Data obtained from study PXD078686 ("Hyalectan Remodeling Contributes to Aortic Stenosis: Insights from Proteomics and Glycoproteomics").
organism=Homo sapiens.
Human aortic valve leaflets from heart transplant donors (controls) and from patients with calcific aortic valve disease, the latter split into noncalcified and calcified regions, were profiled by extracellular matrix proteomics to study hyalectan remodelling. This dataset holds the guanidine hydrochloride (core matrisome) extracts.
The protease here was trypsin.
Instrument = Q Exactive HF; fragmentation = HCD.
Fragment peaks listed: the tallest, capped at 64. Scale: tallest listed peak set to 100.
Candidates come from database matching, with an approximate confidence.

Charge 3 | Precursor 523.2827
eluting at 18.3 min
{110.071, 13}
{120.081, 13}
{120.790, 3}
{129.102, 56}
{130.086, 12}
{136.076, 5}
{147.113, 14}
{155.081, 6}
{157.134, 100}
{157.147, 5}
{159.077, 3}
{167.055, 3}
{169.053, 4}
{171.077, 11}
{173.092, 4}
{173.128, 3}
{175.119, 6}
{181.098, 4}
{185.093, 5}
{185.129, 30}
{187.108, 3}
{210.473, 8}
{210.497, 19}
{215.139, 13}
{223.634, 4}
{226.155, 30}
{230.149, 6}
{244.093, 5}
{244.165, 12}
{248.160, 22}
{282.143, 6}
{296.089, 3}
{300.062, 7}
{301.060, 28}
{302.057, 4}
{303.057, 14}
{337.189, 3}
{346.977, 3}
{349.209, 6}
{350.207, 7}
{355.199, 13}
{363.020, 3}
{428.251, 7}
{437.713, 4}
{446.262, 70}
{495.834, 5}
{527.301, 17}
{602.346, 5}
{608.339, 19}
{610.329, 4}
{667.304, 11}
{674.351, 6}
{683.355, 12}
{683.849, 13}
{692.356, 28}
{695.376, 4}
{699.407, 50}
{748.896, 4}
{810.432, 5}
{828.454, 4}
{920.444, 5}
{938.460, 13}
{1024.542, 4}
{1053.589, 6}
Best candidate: ALENSPKEPGVPTTK (99%)
Intensity explained: 69%
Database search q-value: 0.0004
Source protein: Proteoglycan 4 (PRG4, Q92954)
Location: 888-902
Protein's organism: Homo sapiens
Neutral mass: 1566.826 Da
Assigned peaks: 147.113 y1, 248.160 y2, 349.209 y3, 446.262 y4, 223.634 y4++, 602.346 y6, 699.407 y7, 350.207 y7++, 828.454 y8, 1053.589 y10, 527.301 y10++, 692.356 y13++, 748.896 y14++, 185.129 b2, 610.329 b12++, 129.102 y1-H2O, 130.086 y1-NH3, 230.149 y2-H2O, 428.251 y4-H2O, 810.432 y8-H2O, 683.355 y13-H2O++, 683.849 y13-NH3++, 157.134 a2, 155.081 int PG, 185.093 int SP, 226.155 int PK, 244.093 int EN, 337.189 int PKE-H2O, 355.199 int PKE, 608.339 int PKEPGV